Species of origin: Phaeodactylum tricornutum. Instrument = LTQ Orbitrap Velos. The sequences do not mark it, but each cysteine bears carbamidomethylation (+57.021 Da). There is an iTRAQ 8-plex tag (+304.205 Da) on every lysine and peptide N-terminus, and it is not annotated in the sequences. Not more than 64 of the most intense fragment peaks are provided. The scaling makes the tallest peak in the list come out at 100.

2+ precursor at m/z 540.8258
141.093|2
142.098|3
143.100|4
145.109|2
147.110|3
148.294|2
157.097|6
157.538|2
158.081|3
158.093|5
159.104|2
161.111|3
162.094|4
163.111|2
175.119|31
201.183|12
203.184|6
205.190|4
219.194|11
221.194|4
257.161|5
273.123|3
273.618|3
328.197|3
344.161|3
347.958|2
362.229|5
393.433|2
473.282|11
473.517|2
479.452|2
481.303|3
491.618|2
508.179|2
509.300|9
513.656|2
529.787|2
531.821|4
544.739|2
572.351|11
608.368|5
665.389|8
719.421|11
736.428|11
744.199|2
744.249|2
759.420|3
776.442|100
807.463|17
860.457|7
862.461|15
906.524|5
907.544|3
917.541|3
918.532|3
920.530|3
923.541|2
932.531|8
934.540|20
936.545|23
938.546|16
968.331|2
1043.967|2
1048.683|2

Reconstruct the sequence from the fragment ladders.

With a charge of 2+, the precursor at m/z 540.8258 amounts to 1079.637 Da as a neutral molecule.

y series read C-terminus first; origin at water plus a proton (19.018):
y1 175.119: +156.101 = R
y ion 473.282: +298.163 = a gap, not read here
y ion 572.351: +99.069 = V
y ion 719.421: +147.070 = F
How far from the last y ion to MH+? 361.22 = G with the terminal +304.21

b ladder (N-terminus first), start = proton (1.007):
b1 362.229: +361.222 = G with the terminal +304.21
b2 509.300: +147.071 = F
b3 608.368: +99.068 = V
b4 665.389: +57.021 = G
b5 736.428: +71.039 = A
b6 807.463: +71.035 = A
b7 906.524: +99.061 = V
Delta (MH+ - H2O - last b): 156.11 = R

It matches GFVGAAVR, which is 1079.639 Da by calculation.

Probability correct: 0.99
Peak labels: 175.12 = y1 +R | 473.28 = y5 | 572.35 = y6 +V | 719.42 = y7 +F | 362.23 = b1 +G | 509.30 = b2 +F | 608.37 = b3 +V | 665.39 = b4 +G | 736.43 = b5 +A | 807.46 = b6 +A | 906.52 = b7 +V | 158.09 = y1-NH3 | 257.16 = y2-NH3 | 328.20 = y3-NH3 | 481.30 = a2 | 531.82 = parent-H2O²⁺